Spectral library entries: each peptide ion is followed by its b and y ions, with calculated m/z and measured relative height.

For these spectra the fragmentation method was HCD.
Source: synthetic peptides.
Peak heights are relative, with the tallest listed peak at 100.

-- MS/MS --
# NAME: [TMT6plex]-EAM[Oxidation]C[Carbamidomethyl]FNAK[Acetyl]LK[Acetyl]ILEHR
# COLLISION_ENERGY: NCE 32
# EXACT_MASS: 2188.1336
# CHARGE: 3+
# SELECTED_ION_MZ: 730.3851
mass=175.119;height=42 = y1
mass=312.178;height=78 = y2
mass=359.213;height=6 = b1
mass=419.251;height=14 = y6^2+
mass=430.250;height=16 = b2
mass=441.220;height=41 = y3
mass=475.793;height=14 = y7^2+
mass=554.305;height=71 = y4
mass=560.846;height=13 = y8^2+
mass=577.285;height=31 = b3
mass=596.364;height=8 = y9^2+
mass=620.289;height=11 = b8^2+
mass=667.389;height=89 = y5
mass=737.316;height=40 = b4
mass=837.494;height=99 = y6
mass=884.384;height=12 = b5
mass=950.578;height=100 = y7
mass=998.427;height=15 = b6
mass=1069.464;height=36 = b7
mass=1120.684;height=37 = y8
mass=1191.721;height=21 = y9
mass=1239.570;height=13 = b8
mass=1305.764;height=18 = y10
mass=1352.654;height=11 = b9

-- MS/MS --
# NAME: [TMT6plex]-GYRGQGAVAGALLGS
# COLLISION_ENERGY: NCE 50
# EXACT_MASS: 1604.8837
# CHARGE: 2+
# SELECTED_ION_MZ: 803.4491
mass=106.050;height=14 = y1
mass=163.071;height=12 = y2
mass=276.155;height=3 = y3
mass=287.192;height=29 = b1
mass=450.255;height=31 = b2
mass=460.251;height=100 = b7^2+
mass=509.785;height=79 = b8^2+
mass=545.304;height=69 = b9^2+
mass=573.815;height=81 = b10^2+
mass=588.335;height=2 = y7
mass=606.356;height=15 = b3
mass=609.333;height=4 = b11^2+
mass=663.378;height=22 = b4
mass=791.436;height=3 = b5
mass=848.458;height=12 = b6
mass=919.495;height=22 = b7
mass=1000.542;height=2 = y12
mass=1018.563;height=10 = b8
mass=1089.600;height=5 = b9
mass=1146.622;height=17 = b10
mass=1217.659;height=3 = b11

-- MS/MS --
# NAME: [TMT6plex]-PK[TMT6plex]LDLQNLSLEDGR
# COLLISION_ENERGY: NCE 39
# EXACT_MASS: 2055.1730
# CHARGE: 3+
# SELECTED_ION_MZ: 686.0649
mass=175.119;height=10 = y1
mass=232.140;height=90 = y2
mass=342.744;height=8 = b2^2+
mass=347.167;height=11 = y3
mass=399.286;height=6 = b3^2+
mass=456.800;height=100 = b4^2+
mass=476.210;height=4 = y4
mass=513.342;height=12 = b5^2+
mass=577.371;height=26 = b6^2+
mass=589.294;height=6 = y5
mass=634.392;height=36 = b7^2+
mass=676.326;height=16 = y6
mass=684.481;height=2 = b2
mass=690.934;height=11 = b8^2+
mass=734.450;height=8 = b9^2+
mass=789.410;height=6 = y7
mass=903.453;height=8 = y8
mass=912.592;height=5 = b4
mass=913.027;height=5 = b12^2+
mass=941.538;height=4 = b13^2+
mass=1025.676;height=1 = b5
mass=1031.512;height=2 = y9
mass=1144.596;height=8 = y10
mass=1153.734;height=1 = b6
mass=1259.623;height=3 = y11